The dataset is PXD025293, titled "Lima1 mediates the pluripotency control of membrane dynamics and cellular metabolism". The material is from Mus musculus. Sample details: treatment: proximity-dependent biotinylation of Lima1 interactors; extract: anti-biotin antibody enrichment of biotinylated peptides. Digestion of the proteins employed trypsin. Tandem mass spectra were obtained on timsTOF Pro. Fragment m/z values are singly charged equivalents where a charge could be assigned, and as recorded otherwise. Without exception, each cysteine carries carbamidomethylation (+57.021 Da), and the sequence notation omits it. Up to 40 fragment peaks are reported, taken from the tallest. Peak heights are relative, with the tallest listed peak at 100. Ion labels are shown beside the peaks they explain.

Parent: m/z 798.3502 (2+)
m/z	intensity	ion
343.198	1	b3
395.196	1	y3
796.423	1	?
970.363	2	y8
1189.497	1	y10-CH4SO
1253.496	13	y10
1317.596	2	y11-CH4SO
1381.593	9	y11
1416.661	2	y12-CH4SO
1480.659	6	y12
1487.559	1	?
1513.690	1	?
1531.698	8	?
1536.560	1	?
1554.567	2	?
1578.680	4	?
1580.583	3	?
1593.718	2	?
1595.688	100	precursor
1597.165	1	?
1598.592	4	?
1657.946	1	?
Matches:
1. DVKPWDDETDM[Oxidation]TK 0.90
Calculated monoisotopic mass: 1594.6821 Da | Mass error: +2.3 ppm | Explained intensity: 82% | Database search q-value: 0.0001 | Order not fixed by the main ion series: P4-W5, D6-D10, M11-K13